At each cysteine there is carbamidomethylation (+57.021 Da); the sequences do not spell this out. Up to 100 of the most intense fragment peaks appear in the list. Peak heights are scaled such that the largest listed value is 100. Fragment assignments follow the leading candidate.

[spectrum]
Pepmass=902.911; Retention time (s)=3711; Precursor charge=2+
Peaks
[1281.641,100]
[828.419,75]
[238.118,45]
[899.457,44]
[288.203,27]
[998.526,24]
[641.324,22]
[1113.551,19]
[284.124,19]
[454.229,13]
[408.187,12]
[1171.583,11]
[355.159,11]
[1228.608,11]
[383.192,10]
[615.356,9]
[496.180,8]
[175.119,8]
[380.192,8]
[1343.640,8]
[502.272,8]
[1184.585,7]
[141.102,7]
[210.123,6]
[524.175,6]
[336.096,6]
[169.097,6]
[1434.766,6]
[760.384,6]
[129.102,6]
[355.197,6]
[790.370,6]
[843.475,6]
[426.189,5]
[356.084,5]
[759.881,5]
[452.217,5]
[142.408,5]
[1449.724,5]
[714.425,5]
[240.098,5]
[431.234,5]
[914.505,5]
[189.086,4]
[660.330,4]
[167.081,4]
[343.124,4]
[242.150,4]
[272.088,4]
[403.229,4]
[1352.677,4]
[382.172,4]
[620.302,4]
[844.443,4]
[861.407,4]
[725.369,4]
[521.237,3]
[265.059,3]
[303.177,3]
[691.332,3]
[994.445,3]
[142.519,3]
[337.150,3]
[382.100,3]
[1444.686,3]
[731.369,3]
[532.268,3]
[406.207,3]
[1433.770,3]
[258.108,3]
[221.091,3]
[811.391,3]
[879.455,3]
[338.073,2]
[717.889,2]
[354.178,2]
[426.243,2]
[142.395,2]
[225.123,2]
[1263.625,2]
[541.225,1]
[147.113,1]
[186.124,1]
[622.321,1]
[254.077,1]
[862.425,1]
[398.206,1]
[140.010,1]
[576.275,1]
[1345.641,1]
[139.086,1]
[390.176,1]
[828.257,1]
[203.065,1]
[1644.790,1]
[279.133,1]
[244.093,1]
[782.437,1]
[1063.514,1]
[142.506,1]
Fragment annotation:
175.119	y1
203.065	b2
272.088	b3-H2O
303.177	y2
343.124	b4-H2O
431.234	y3
502.272	y4
615.356	y5
714.425	y6
843.475	y7
914.505	y8
1171.583	y10
1228.608	y11
1343.640	y12
1444.686	y13
Assignment: DSSATDGPCAEVLAQQR
Confidence: 90%
Runners-up: -
Modifications: only the fixed ones; Formula: C71H117N23O30S; Calculated mass: 1803.8057 Da; Intensity explained: 12%; Backbone bonds with an ion: 13 of 16; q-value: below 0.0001; Protein's organism: Mus musculus; Observed mass: 1803.807 Da; Residues whose order the peaks leave open: D1-S2, S3-A4, P8-C9

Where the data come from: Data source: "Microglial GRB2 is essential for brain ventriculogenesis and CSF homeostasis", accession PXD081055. Material from Mus musculus was analysed. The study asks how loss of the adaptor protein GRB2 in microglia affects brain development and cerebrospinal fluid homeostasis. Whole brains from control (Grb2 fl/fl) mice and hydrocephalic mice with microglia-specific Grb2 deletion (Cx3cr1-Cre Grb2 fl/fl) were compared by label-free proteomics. Conditions of this sample: material: whole brain; genotype: wild type (Grb2 fl/fl control). Digested with trypsin. Acquired on Q Exactive Plus with HCD.